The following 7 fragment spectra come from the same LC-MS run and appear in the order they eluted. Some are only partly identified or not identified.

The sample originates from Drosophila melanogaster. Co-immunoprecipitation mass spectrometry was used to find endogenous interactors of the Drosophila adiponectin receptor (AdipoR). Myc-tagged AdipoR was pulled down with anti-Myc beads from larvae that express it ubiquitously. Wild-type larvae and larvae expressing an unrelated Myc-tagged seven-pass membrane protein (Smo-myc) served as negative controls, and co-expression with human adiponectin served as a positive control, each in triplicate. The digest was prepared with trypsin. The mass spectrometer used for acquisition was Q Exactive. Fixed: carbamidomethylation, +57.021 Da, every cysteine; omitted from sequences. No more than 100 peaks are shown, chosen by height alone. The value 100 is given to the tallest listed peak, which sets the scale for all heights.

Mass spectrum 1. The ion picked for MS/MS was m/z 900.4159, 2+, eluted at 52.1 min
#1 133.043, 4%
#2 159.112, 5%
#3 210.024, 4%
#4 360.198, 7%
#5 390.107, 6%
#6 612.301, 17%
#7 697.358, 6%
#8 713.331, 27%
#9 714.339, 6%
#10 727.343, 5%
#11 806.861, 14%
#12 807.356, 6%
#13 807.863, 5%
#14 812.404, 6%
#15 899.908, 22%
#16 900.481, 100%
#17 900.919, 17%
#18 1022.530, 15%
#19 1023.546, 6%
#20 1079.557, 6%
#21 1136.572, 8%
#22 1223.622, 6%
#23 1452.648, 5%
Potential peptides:
1) SVCGGDSGGPLVTHDNAR picked at isotope +1 - strong, 90%
Order not shown by the fragments: S1-V2, C3-D6, P10-L11, T13-D15, N16-R18
Peaks accounted for: C(cam) immonium 133.043; a2 159.112; y3 360.198; CGGD internal 390.107; y12++ 612.301; y6 713.331; y6 isotope 714.339; y16++ 806.861; y16++ isotope 807.356; y16++ 2nd isotope 807.863; y7 812.404; p++ 899.908; y9 1022.530; y10 1079.557; y11 1136.572; y12 1223.622

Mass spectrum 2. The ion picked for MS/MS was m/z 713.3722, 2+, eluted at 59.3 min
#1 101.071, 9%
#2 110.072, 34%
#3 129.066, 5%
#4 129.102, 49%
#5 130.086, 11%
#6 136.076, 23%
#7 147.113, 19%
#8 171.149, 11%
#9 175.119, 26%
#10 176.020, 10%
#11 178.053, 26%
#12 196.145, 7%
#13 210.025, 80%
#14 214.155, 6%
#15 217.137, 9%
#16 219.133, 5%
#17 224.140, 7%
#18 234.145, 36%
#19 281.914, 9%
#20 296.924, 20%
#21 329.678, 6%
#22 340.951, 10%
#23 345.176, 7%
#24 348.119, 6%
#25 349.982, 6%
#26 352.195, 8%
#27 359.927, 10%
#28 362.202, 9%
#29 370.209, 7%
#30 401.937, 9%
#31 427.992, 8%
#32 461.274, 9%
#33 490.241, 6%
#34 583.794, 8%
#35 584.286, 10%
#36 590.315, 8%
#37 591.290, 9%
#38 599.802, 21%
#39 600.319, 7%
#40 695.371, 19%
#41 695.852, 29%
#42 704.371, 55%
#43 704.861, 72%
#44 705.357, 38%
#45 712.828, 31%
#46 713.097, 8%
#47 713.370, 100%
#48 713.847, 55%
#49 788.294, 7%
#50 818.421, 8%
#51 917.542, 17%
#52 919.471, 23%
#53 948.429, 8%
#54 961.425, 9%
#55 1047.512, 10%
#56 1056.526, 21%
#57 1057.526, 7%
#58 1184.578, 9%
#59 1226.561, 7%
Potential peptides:
1) QLQHTLN(+0.98)EVQSK - very strong, 98%
Order not shown by the fragments: Q1-L2, L6-N7
Peaks accounted for: a1 101.071; H immonium 110.072; y1-H2O 129.102; y1-NH3 130.086; y1 147.113; a2 214.155; b2-H2O 224.140; y2 234.145; y3-NH3 345.176; b3-H2O 352.195; y3 362.202; b3 370.209; y4 461.274; b4-NH3 490.241; y10-H2O++ 583.794; y10-NH3++ 584.286; y5 590.315; b5-NH3 591.290; p-H2O++ 704.371; p-NH3++ 704.861; p-NH3++ isotope 705.357; p++ 713.370; y7 818.421; y8 919.471; b8-NH3 948.429; b9-NH3 1047.512; y9 1056.526; y9 isotope 1057.526; y10 1184.578

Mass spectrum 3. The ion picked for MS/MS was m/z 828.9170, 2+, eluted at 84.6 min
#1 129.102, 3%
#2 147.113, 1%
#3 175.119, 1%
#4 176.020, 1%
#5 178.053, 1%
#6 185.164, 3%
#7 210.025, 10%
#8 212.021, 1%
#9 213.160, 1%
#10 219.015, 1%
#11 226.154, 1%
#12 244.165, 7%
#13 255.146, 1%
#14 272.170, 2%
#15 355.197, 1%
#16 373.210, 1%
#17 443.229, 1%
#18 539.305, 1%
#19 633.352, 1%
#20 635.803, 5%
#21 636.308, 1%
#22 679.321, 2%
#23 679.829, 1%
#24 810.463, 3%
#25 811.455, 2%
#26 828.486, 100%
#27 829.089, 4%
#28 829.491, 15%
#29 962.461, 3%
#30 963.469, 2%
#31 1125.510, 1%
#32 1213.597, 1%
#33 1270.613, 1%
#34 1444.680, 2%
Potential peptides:
1) LVSSGPH(+15.99)SQDFIEPK - weak, 40%
2) LVSSGP(+15.99)HSQDFIEPK - very weak, 30%
The site of the modification is ambiguous.
Peaks accounted for, taking the likeliest candidate: y1-H2O 129.102; y1 147.113; a2 185.164; b2 213.160; y2-H2O 226.154; y2 244.165; y3-H2O 355.197; y3 373.210; y5 633.352; y11++ 635.803; y11++ isotope 636.308; y12++ 679.321; y12++ isotope 679.829; y10 1213.597; y11 1270.613; y13 1444.680

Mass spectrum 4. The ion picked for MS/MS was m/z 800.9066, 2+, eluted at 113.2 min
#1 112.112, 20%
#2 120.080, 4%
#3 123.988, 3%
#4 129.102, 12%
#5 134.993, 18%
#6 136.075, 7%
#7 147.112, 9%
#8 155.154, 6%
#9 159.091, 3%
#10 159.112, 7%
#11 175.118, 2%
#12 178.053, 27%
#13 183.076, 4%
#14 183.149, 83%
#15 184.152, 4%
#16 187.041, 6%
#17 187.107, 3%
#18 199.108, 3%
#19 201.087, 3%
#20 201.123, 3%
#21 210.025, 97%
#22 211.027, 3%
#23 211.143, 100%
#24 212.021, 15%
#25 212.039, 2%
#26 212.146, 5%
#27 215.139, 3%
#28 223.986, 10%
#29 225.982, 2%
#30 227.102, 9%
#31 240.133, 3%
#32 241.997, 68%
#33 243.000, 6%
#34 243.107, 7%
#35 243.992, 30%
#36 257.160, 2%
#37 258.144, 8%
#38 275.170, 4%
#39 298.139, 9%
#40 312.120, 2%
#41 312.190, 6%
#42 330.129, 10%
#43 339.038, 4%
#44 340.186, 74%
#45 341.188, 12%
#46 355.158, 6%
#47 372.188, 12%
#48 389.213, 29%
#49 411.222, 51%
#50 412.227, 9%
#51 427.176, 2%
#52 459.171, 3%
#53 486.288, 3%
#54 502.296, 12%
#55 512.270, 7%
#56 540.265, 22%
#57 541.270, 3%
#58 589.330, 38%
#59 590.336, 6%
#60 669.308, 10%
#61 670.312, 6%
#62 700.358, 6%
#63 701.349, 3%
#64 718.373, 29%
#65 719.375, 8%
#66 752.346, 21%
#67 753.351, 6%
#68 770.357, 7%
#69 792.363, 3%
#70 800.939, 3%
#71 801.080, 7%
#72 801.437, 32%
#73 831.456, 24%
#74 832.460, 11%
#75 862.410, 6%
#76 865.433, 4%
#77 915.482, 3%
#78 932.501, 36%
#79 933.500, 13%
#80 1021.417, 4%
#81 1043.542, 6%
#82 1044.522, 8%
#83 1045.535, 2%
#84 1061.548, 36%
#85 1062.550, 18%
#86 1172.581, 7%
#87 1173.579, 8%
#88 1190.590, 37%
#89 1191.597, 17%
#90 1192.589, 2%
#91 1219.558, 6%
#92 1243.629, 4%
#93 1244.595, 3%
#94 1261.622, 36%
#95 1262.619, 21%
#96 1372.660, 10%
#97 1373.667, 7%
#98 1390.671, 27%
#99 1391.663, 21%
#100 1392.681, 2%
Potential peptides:
1) (+26.02)-LAEAEETIESLNQK - strong, 90%
Order not shown by the fragments: L1-A2
Peaks accounted for: a1 112.112; y1-H2O 129.102; y1 147.112; AE-H2O internal 183.076; a2 183.149; a2 isotope 184.152; AE internal 201.087; SL internal 201.123; b2 211.143; b2 isotope 212.146; TI internal 215.139; NQ internal 243.107; y2-H2O 257.160; y2-NH3 258.144; y2 275.170; EAE-H2O internal 312.120; a3 312.190; EAE internal 330.129; b3 340.186; b3 isotope 341.188; y3-NH3 372.188; y3 389.213; b4 411.222; b4 isotope 412.227; EAEE internal 459.171; y4 502.296; a5 512.270; b5 540.265; b5 isotope 541.270; y5 589.330; y5 isotope 590.336; b6 669.308; b6 isotope 670.312; y6-H2O 700.358; y6-NH3 701.349; y6 718.373; y6 isotope 719.375; b7-H2O 752.346; b7-H2O isotope 753.351; b7 770.357; y7 831.456; y7 isotope 832.460; b8-H2O 865.433; y8-NH3 915.482; y8 932.501; y8 isotope 933.500; y9-H2O 1043.542; y9-NH3 1044.522; y9 1061.548; y9 isotope 1062.550; y10-H2O 1172.581; y10-H2O isotope 1173.579; y10 1190.590; y10 isotope 1191.597; y11-NH3 1244.595; y11 1261.622; y11 isotope 1262.619; y12-H2O 1372.660; y12-H2O isotope 1373.667; y12 1390.671; y12 isotope 1391.663

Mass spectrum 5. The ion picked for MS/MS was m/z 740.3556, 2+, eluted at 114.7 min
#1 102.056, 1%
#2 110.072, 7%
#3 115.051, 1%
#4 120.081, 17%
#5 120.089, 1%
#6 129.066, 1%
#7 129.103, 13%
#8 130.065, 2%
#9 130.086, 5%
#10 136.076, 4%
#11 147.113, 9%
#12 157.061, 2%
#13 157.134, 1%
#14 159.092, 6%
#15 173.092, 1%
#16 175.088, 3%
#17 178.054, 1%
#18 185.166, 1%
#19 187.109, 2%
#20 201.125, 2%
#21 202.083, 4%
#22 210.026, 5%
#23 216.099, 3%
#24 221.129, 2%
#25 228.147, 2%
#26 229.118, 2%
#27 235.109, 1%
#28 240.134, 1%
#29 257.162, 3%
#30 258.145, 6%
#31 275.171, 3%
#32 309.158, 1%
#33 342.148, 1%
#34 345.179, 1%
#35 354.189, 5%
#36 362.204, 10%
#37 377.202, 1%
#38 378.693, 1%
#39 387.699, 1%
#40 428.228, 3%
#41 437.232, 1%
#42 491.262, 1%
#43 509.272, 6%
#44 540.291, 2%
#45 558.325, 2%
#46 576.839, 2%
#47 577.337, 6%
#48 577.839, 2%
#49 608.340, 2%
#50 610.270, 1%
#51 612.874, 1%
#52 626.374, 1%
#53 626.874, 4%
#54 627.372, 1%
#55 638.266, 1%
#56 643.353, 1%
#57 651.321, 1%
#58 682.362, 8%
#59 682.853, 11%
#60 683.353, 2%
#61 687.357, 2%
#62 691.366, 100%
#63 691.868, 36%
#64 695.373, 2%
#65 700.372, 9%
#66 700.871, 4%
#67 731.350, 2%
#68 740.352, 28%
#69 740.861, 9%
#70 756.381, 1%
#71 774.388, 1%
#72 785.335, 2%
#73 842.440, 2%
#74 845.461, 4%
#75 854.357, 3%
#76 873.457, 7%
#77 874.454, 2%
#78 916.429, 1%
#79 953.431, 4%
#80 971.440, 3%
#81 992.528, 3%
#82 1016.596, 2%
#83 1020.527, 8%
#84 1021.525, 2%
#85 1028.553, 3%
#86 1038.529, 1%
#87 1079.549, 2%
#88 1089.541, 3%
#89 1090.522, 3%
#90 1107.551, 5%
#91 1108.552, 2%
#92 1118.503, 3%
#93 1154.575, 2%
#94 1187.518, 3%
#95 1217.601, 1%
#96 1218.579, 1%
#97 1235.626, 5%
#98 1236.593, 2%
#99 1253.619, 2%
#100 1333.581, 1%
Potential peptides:
1) RAGS(+79.97)SVFSVFSQK - strong, 85%
2) RAGSS(+79.97)VFSVFSQK - very weak, 10%
The site of the modification is ambiguous.
Order not shown by the fragments: R1-A2, G3-S4, S5-V6
Peaks accounted for, taking the likeliest candidate: F immonium 120.081; AG internal 129.066; y1-H2O 129.103; y1-NH3 130.086; y1 147.113; SV internal 187.109; SQ internal 216.099; b2 228.147; FS internal 235.109; y2-H2O 257.162; y2-NH3 258.145; y2 275.171; y3-NH3 345.179; b4-H3PO4 354.189; y3 362.204; b8-H3PO4++ 387.699; b9-H3PO4++ 437.232; y4-H2O 491.262; y4 509.272; b6-H3PO4 540.291; y5 608.340; a6 610.270; b6 638.266; b7-H3PO4 687.357; p-H3PO4++ 691.366; p-H3PO4++ isotope 691.868; y6 695.373; p-H2O++ 731.350; p++ 740.352; b8-H3PO4 774.388; b7 785.335; y7 842.440; b8-H2O 854.357; b9-H3PO4 873.457; b9-H3PO4 isotope 874.454; b9-H2O 953.431; b9 971.440; b10-H3PO4 1020.527; b10-H3PO4 isotope 1021.525; y9 1028.553; b11-H3PO4 1107.551; b11-H3PO4 isotope 1108.552; b10 1118.503; y11-H3PO4 1154.575; b11-H2O 1187.518; b12-H3PO4 1235.626; b12 1333.581

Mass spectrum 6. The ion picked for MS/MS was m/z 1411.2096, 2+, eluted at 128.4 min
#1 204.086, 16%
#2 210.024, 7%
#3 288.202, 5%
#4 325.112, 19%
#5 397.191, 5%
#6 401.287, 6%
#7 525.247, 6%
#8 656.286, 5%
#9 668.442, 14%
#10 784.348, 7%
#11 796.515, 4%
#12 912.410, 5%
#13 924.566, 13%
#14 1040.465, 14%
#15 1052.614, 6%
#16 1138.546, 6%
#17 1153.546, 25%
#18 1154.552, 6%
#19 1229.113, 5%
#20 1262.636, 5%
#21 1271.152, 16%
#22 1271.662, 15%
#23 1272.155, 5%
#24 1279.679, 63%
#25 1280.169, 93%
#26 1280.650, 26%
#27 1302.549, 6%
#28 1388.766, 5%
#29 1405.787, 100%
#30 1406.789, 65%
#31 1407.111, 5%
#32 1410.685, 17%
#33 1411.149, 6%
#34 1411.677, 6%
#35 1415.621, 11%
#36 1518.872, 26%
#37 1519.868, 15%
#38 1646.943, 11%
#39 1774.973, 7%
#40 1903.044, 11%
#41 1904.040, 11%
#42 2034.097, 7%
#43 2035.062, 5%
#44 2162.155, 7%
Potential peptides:
1) MMPPAMQMQQQLPQQQQQGPIIIR picked at isotope +1 - very strong, 99%
Order not shown by the fragments: P3-M6, P13-Q15, G19-I21, I23-R24
Peaks accounted for: y2 288.202; MPPA internal 397.191; y3 401.287; PPAMQ internal 525.247; PPAMQM internal 656.286; y6 668.442; y7 796.515; y8 924.566; y9 1052.614; y22-NH3++ 1271.152; y22-NH3++ isotope 1271.662; y22-NH3++ 2nd isotope 1272.155; y22++ 1279.679; b11 1302.549; y12-NH3 1388.766; y12 1405.787; y12 isotope 1406.789; b12 1415.621; y13 1518.872; y13 isotope 1519.868; y14 1646.943; y15 1774.973; y16 1903.044; y16 isotope 1904.040; y17 2034.097; y18 2162.155

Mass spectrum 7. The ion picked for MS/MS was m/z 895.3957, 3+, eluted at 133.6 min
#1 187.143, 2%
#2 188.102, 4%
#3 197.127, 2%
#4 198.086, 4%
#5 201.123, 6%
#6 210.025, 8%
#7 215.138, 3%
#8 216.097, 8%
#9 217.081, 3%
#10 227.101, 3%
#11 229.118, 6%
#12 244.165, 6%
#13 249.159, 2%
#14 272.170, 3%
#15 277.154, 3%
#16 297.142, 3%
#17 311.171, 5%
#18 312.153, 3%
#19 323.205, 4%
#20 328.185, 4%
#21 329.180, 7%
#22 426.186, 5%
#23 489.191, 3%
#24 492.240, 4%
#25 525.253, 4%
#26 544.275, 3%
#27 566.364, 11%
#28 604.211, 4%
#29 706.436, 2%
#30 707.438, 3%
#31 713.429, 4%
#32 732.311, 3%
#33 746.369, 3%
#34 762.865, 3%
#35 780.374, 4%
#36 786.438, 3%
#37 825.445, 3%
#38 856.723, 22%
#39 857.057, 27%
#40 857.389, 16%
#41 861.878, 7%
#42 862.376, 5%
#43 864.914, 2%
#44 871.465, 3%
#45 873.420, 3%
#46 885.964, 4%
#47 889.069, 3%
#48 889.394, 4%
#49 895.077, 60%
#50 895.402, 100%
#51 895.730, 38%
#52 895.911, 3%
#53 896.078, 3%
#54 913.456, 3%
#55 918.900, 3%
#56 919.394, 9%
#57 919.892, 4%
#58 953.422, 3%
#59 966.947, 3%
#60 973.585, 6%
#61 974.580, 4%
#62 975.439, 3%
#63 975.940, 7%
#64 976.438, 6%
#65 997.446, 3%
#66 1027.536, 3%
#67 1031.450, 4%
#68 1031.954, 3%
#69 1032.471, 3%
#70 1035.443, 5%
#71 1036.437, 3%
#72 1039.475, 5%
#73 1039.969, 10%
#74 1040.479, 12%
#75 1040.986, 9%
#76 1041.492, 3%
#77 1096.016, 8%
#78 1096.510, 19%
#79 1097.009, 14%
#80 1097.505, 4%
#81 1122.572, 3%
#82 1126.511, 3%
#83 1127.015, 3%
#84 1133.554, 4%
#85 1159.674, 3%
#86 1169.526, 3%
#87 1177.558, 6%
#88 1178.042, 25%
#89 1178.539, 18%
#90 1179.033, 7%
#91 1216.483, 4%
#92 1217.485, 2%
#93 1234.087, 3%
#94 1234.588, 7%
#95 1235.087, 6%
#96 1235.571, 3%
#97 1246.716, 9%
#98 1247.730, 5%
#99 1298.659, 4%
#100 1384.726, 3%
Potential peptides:
1) DCRGDFGFGFGPGYGYGYGQPRPR picked at isotope +1 - strong, 90%
Organism: Drosophila melanogaster
Order not shown by the fragments: C2-R3, G7-F8, G9-F10, P12-R22, P23-R24
Peaks accounted for: y2 272.170; b4 489.191; b5 604.211; y14++ 762.865; y23+++ 856.723; y23+++ isotope 857.057; y23+++ 2nd isotope 857.389; y16++ 864.914; p-H2O+++ 889.069; y8-NH3 913.456; y18++ 966.947; y21++ 1126.511; y21++ isotope 1127.015; y10-NH3 1133.554; b11 1216.483; b11 isotope 1217.485